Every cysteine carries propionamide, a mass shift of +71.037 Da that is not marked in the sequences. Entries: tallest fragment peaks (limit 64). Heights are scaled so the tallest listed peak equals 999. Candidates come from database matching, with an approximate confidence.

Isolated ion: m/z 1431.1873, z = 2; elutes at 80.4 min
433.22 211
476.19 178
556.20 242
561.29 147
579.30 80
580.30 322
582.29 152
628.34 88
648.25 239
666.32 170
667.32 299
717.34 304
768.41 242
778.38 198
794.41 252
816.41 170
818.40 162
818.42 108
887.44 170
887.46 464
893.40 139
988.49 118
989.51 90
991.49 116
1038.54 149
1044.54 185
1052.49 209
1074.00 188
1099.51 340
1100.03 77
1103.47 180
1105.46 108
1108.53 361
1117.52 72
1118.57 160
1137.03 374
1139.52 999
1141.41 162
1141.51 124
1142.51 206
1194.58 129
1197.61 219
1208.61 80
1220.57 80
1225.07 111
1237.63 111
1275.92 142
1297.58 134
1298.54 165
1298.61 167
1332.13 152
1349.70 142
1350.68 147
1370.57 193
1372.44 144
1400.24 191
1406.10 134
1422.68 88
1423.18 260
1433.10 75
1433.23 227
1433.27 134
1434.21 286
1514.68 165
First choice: SLSSDVQVATFTLTNSAPM[Oxidation]TQSFQER
Probability: 80%
Alternative assignments: SLSSDVQVATFTLTNSAP[Oxidation]MTQSFQER (10%)
These differ only in where the modification sits.
Protein match: Endonuclease domain-containing 1 protein (ENDOD1, O94919)
Taxon: Homo sapiens
Precursor neutral mass: 2860.360 Da
Peaks accounted for for the leading candidate: 666.32 y5 | 717.34 b7 | 816.41 b8 | 887.44 b9 | 988.49 b10 | 1139.52 y9 | 1297.58 y11 | 1349.70 b13 | 1422.68 parent-NH3++ | 1423.18 parent-NH3++ 13C

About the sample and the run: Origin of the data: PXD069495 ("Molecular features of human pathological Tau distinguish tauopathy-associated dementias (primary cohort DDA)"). organism=Homo sapiens. The sample: material: cerebral cortex; clinical group: chronic traumatic encephalopathy; extract: sarkosyl-insoluble fraction. Protease for the digest: trypsin. Instrument for these spectra: timsTOF Pro.